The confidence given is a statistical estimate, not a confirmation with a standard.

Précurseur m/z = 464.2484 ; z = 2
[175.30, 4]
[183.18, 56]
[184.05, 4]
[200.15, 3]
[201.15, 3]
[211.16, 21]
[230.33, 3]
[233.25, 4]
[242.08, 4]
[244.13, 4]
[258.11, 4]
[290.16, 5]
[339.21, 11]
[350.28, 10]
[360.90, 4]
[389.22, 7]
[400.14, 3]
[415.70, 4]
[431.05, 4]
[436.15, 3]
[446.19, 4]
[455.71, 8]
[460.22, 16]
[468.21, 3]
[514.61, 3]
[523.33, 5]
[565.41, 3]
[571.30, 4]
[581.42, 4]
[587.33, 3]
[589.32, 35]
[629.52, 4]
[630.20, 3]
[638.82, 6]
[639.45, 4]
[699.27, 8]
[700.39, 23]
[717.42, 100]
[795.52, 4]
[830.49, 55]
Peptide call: PLQEAVDR
Confidence: firm, 99%
Modified residues: none
Theoretical neutral mass: 926.4821 Da
Precursor error: +0.1 ppm
Explained intensity: 79%
Cleavages seen: 6 of 7
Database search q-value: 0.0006
Protein match: RNA-binding protein NOB1 (Nob1, Q8BW10)
Location: 136-143
Observed mass: 926.482 Da
Peak annotations:
* 183.18 = a2
* 211.16 = b2
* 290.16 = y2
* 339.21 = b3
* 350.28 = y6-18(2+)
* 389.22 = y3
* 415.70 = y7(2+)
* 460.22 = y4
* 468.21 = b4
* 571.30 = y5-18
* 589.32 = y5
* 699.27 = y6-18
* 700.39 = y6-17
* 717.42 = y6
* 830.49 = y7

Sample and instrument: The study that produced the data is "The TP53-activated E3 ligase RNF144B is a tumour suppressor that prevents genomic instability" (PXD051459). Source organism: Mus musculus. Experimental condition: material: oncogene-expressing (E1A, HRas G12V) mouse embryonic fibroblasts; genotype: Rnf144b knockdown (shRNA); medium: DMEM with 10% FBS. Cleavage enzyme: trypsin. Mass spectrometer: Orbitrap Eclipse. Fragmentation method: HCD. Fragment m/z values are accurate only to about 0.5.